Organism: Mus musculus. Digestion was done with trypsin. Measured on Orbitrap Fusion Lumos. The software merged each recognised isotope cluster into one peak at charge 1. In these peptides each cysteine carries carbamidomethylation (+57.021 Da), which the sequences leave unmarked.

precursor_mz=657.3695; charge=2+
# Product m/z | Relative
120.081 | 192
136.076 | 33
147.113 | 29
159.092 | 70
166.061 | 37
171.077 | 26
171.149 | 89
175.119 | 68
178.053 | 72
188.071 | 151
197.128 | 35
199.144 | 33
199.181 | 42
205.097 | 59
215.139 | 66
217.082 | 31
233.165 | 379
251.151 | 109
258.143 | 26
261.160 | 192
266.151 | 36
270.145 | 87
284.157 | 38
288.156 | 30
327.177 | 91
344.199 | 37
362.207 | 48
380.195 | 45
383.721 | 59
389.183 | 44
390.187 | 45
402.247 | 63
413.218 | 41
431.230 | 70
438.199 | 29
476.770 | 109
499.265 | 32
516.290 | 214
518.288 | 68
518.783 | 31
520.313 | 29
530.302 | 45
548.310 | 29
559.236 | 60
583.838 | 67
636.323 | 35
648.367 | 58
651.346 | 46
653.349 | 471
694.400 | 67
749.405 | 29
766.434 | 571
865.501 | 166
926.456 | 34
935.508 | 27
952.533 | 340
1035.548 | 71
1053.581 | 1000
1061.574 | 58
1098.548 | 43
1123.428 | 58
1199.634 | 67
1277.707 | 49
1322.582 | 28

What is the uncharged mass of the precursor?
Evaluating 2 × (m/z − 1.00728) gives 1312.724 Da.

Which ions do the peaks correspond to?
- y1, 175.119
- y4, 402.247
- y5, 516.290
- y6, 653.349
- y6(2+), 327.177
- y7, 766.434
- y7(2+), 383.721
- y8, 865.501
- y9, 952.533
- y9(2+), 476.770
- y10, 1053.581
- y11(2+), 583.838
- b2, 261.160
- b3, 362.207
- b5, 548.310
- y5-NH3, 499.265
- y6-NH3, 636.323
- y7-NH3, 749.405
- y9-NH3, 935.508
- y10-H2O(2+), 518.288
- y10-NH3(2+), 518.783
- b3-H2O, 344.199
- b4-H2O, 431.230
- b5-H2O, 530.302
- a2, 233.165
- a5, 520.313
- precursor-H2O(2+), 648.367
- int(LT-H2O), 197.128
- int(LT), 215.139
- int(LH), 251.151
- int(TSV-H2O), 270.145
- int(TSV), 288.156
- F immonium, 120.081

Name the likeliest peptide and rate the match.
FLTSVLHNGLGR
Posterior probability: 99%

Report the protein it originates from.
Large ribosomal subunit protein mL43 (Mrpl43, Q99N89), residues 10 to 21.

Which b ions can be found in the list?
b2, b3 and b5.

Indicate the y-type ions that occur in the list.
y1, y4, y5, y6, y7, y8, y9, y10 and y11.